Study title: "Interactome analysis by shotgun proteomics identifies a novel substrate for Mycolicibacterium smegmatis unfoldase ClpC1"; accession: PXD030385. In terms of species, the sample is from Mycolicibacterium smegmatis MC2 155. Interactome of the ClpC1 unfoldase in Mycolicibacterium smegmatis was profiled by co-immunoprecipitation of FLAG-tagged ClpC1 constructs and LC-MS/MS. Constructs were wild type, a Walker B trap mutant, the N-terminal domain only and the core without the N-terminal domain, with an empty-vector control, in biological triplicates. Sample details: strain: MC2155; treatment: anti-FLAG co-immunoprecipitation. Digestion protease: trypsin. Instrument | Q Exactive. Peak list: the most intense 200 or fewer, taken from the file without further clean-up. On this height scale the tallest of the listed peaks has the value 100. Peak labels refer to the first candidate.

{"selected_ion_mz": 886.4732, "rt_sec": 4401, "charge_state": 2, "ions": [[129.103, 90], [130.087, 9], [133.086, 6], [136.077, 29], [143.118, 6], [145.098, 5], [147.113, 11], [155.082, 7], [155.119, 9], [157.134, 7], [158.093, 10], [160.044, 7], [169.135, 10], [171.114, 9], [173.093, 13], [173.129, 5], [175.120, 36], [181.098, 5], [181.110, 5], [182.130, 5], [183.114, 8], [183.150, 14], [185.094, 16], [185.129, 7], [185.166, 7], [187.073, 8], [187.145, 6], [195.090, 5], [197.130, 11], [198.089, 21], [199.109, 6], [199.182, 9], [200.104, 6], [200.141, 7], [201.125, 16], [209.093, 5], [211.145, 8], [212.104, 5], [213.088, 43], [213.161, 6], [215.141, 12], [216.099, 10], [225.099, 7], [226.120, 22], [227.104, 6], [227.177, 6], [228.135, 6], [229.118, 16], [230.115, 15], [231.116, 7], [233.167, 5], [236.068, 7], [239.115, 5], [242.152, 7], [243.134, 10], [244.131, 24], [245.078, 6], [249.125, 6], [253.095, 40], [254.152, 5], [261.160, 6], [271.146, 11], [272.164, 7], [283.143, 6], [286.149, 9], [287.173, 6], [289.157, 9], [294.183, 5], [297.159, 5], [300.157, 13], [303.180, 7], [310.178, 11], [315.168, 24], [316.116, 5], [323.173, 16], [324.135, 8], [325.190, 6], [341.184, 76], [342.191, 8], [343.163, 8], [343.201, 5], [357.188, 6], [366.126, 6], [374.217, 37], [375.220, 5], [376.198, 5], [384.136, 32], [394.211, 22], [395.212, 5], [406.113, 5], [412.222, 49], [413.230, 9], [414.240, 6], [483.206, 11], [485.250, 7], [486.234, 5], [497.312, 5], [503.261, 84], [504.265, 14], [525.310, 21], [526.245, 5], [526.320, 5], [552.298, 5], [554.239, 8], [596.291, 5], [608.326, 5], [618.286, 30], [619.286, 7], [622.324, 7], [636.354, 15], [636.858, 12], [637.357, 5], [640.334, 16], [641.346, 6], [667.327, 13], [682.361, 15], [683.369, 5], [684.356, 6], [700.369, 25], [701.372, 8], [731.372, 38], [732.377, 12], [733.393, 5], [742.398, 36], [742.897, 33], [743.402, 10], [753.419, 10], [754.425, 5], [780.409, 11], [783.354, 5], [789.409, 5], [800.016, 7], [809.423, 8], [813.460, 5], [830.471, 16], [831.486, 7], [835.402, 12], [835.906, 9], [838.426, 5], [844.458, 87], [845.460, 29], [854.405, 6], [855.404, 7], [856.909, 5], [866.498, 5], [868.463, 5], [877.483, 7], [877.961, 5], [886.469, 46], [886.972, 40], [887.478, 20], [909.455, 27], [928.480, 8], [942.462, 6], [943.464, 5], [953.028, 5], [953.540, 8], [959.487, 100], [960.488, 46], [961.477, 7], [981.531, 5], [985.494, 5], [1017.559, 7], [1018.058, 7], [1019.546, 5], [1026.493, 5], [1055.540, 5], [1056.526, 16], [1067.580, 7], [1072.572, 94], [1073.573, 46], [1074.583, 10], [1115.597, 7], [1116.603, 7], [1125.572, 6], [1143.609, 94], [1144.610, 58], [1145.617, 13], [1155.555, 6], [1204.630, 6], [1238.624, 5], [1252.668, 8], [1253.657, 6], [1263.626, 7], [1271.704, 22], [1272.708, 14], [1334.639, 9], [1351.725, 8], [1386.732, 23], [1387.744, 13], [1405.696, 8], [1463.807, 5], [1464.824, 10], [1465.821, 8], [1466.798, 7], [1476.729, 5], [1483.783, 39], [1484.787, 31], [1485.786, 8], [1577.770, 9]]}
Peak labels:
175.120 → y1
303.180 → y3
374.217 → y4
503.261 → y5
618.286 → y6
731.372 → y7
844.458 → y8
959.487 → y9
1072.572 → y10
1143.609 → y11
1271.704 → y12
636.354 → y12++
1386.732 → y13
1483.783 → y14
742.398 → y14++
289.157 → b2
700.369 → b6
813.460 → b7
928.480 → b8
158.093 → y1-NH3
357.188 → y4-NH3
485.250 → y5-H2O
486.234 → y5-NH3
942.462 → y9-NH3
1055.540 → y10-NH3
733.393 → y14-H2O++
271.146 → b2-H2O
682.361 → b6-H2O
261.160 → a2
877.961 → p-NH3++
886.469 → p++
157.134 → AI-CO internal
183.150 → LP-CO internal
185.094 → PD-CO internal
185.129 → AI internal
199.182 → LI-CO internal
200.104 → AGA internal
200.141 → KA internal
201.125 → ID-CO internal
211.145 → LP internal
213.088 → PD internal
227.177 → LI internal
229.118 → ID internal
244.131 → DK internal
245.078 → DE internal
300.157 → AID internal
315.168 → DKA internal
316.116 → DEA internal
341.184 → PDK internal
412.222 → PDKA internal
525.310 → PDKAI internal
640.334 → PDKAID internal
375.220 → y4 iso1
413.230 → PDKA internal iso1
504.265 → y5 iso1
619.286 → y6 iso1
636.858 → y12++ iso1
637.357 → y12++ iso2
683.369 → b6-H2O iso1
701.372 → b6 iso1
732.377 → y7 iso1
742.897 → y14++ iso1
743.402 → y14++ iso2
845.460 → y8 iso1
886.972 → p++ iso1
887.478 → p++ iso2
943.464 → y9-NH3 iso1
960.488 → y9 iso1
1073.573 → y10 iso1
1074.583 → y10 iso2
1144.610 → y11 iso1
1145.617 → y11 iso2
1272.708 → y12 iso1
1387.744 → y13 iso1
1484.787 → y14 iso1
1485.786 → y14 iso2
Call: [+27.9949]-FLPDKAIDLIDEAGAR
Confidence: 0.85
Competing matches: none found
PTMs: formylation on the N-terminus
Mass error: +9.4 ppm
Share of listed intensity explained: 61%
Bonds covered: 13 of 15
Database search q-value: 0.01
Source protein: ATP-dependent Clp protease ATP-binding subunit ClpC1 (clpC1, A0R574)
Position in protein: 394-409
Organism: Mycolicibacterium smegmatis
Precursor neutral mass: 1770.932 Da
Residues the ladder does not order: F1-L2, G14-A15